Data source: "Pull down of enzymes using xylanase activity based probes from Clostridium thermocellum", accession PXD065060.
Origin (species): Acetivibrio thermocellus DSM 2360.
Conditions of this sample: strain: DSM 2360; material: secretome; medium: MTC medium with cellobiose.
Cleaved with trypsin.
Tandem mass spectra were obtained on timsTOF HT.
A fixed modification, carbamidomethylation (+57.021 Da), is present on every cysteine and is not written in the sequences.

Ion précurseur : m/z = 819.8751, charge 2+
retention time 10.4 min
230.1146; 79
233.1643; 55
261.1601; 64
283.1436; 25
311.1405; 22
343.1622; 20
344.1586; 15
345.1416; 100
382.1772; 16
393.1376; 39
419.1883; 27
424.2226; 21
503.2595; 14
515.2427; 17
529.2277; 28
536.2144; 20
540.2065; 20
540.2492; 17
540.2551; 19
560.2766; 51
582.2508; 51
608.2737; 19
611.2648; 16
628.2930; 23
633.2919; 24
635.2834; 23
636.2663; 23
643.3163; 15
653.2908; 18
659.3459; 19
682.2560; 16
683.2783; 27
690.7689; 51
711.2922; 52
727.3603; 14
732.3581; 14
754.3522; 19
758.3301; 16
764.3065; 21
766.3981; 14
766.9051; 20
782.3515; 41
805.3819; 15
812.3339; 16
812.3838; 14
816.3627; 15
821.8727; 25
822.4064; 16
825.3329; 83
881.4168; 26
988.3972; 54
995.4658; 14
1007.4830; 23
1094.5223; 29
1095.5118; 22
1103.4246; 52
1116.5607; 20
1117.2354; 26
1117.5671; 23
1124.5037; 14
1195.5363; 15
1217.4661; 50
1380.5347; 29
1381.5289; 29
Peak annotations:
  230.1146 y2 +PN
  345.1416 y3 +D
  515.2427 y5 +AV
  758.3301 y7 +NE
  311.1405 b2 +FY
  382.1772 b3 +A
  683.2783 b5 +WD
  782.3515 b6 +V
  881.4168 b7 +V
  995.4658 b8 +N
  1124.5037 b9 +E
  1195.5363 b10 +A
  283.1436 a2
  754.3522 a6
  343.1622 internal VNE
  536.2144 internal YAWD
Assignment: FYAWDVVNEAVDPN - 0.99
Mass error: -0.3 ppm
Bond coverage: 10 of 13
Source protein: Beta-xylanase (Cthe_1838, A3DGI0)
Residues the ladder does not order: F1-Y2, W4-D5, P13-N14